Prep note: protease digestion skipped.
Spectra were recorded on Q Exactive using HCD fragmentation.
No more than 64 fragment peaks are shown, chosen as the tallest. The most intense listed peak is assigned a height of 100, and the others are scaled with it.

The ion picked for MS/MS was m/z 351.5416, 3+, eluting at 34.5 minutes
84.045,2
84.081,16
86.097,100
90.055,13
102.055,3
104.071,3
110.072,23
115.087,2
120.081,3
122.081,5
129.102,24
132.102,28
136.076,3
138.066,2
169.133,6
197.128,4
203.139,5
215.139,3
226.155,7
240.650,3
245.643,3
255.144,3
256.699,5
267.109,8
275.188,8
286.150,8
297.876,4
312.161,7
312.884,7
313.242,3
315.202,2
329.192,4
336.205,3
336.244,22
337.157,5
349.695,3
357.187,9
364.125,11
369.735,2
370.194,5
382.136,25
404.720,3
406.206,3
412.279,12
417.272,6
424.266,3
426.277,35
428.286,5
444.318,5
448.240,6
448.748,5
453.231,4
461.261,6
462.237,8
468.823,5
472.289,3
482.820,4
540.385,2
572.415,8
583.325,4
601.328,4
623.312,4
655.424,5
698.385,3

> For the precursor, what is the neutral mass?
Evaluating 3 × (m/z − 1.00728) gives 1051.603 Da.

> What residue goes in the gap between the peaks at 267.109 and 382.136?
Gap of 115.027 observed, consistent with residue mass 115.027 for aspartate (D).

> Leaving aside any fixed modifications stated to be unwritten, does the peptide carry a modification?
None.

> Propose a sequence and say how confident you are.
#1 HEDVKKALL [very likely]
#2 HEDIKKGIL [long shot]
The fragments do not clearly separate these candidates.

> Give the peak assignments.
86.097	imm(L/I)
132.102	y1
382.136	b3
110.072	imm(H)
336.244	y6^2+
84.081	imm(K-17)
364.125	b3-18
572.415	y5
267.109	b2
461.261	b8^2+
444.318	y4
404.720	b7^2+
102.055	imm(E)
84.045	imm(E-18)

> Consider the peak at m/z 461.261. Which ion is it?
m/z 461.261 corresponds to b8^2+, i.e. the first 8 residues (HEDVKKAL), charge 2+.